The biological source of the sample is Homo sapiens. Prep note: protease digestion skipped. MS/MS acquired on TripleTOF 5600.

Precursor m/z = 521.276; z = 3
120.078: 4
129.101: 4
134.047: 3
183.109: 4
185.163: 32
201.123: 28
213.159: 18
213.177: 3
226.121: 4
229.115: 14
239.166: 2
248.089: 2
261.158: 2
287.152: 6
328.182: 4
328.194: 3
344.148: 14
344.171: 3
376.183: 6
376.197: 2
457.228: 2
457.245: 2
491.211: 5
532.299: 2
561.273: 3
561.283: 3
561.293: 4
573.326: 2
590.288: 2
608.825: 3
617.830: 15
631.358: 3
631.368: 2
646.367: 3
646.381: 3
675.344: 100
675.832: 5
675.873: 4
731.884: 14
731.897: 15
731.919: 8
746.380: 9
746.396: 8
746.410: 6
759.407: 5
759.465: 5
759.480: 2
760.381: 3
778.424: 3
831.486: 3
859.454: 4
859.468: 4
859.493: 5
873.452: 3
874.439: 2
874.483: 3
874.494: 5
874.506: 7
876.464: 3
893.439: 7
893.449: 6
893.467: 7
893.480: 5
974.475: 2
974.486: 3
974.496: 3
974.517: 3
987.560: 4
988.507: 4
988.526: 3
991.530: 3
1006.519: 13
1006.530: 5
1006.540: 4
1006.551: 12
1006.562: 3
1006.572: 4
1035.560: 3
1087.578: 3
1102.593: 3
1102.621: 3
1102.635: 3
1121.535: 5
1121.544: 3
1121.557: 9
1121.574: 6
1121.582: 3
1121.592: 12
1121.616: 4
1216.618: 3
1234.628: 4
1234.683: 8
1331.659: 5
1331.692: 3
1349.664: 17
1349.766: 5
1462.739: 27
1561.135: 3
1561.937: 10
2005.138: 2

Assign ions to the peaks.
y1+ = 134.05 | y3+ = 248.09 | y4+ = 376.18 | y5+ = 491.21 | y6+ = 590.29 | y7+ = 746.38 | y8+ = 893.45 | y9+ = 1006.53 | y10+ = 1121.56 | y10++ = 561.28 | y11+ = 1234.63 | y11++ = 617.83 | y12+ = 1349.66 | y12++ = 675.34 | y13+ = 1462.74 | y13++ = 731.88 | b2+ = 213.16 | b3+ = 328.18 | y9-H2O+ = 988.53 | y11-H2O+ = 1216.62 | y11-H2O++ = 608.83 | y12-H2O+ = 1331.66 | a2+ = 185.16 | LD-CO internal = 201.12 | LD internal = 229.12 | LF internal = 261.16 | DLD internal = 344.15 | LDLD internal = 457.23 | Imm-F = 120.08

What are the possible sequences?
- VLDLDLFRVDKGGD (prob. 0.99)

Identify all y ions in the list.
y1, y3, y4, y5, y6, y7, y8, y9, y10, y11, y12 and y13.